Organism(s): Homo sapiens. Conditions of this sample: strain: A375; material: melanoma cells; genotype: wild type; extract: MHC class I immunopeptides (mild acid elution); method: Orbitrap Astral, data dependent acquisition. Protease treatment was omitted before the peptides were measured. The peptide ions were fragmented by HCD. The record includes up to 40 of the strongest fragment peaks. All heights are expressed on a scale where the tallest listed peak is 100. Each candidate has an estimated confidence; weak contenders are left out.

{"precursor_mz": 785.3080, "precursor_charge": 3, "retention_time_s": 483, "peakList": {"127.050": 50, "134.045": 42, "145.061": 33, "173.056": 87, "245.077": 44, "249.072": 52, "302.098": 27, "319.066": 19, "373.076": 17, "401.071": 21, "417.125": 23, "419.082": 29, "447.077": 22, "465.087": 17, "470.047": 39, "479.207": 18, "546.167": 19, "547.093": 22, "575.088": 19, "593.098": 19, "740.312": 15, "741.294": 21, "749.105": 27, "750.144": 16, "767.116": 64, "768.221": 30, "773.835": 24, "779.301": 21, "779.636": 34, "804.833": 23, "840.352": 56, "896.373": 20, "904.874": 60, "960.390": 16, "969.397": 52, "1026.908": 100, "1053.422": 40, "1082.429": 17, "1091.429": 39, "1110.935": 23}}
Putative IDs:
  GDEDEEAESATGKRAAEDDEDD: very likely, 90%
Chemical formula: C89H136N26O49
Calculated mass: 2352.8949 Da
Precursor mass error: +3.1 ppm
Share of listed intensity explained: 64%
Bond coverage: 10 of 21
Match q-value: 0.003
From protein: Prothymosin alpha (PTMA, P06454)
Taxon: Homo sapiens
Observed mass: 2352.902 Da
Assignments: y1 at 134.045 | a2 at 145.061 | b2 at 173.056 | int. DE at 245.077 | y2 at 249.072 | b3 at 302.098 | b4 at 417.125 | b5 at 546.167 | y14++ at 740.312 | b15++ at 773.835 | parent-H2O+++ at 779.301 | parent-NH3+++ at 779.636 | y15++ at 804.833 | y16++ at 840.352 | y17++ at 904.874 | y18-H2O++ at 960.390 | y18++ at 969.397 | y19++ at 1026.908 | b20++ at 1053.422 | y20-H2O++ at 1082.429 | y20++ at 1091.429 | b21++ at 1110.935